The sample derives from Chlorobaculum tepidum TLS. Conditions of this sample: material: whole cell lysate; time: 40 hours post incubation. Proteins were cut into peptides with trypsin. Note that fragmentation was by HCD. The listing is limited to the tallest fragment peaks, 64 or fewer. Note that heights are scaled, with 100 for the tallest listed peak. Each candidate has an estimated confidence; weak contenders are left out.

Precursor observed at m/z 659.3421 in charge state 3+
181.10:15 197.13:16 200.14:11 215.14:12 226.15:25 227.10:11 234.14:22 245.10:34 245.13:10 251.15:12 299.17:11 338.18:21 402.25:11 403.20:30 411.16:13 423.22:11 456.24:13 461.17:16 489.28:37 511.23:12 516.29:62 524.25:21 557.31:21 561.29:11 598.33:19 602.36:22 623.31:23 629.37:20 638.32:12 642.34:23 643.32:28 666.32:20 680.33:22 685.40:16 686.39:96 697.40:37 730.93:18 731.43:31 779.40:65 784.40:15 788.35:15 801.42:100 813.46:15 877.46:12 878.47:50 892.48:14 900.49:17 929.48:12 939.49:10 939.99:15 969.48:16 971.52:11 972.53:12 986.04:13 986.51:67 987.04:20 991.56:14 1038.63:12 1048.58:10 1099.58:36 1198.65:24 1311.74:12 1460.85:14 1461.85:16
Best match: VTHLFVPM[Oxidation]ASGAM[Oxidation]ISGIGR
Est. probability: 90%
Calculated monoisotopic mass: 1975.0019 Da | Error: +1.3 ppm | Bonds covered: 7 of 18 | Measured neutral mass: 1975.004 Da | Residues the ladder does not order: V1-H3, L4-F5, P7-S10, G11-M13, G16-R19
Matched peaks: b3 (338.18), y4 (402.25), y5 (489.28), b5 (598.33), y6 (602.36), y7-CH4SO (685.40), b6 (697.40), y9-CH4SO (813.46), y9 (877.46), y10-CH4SO (900.49), y11-CH4SO (971.52), y11-CH4SO isotope (972.53)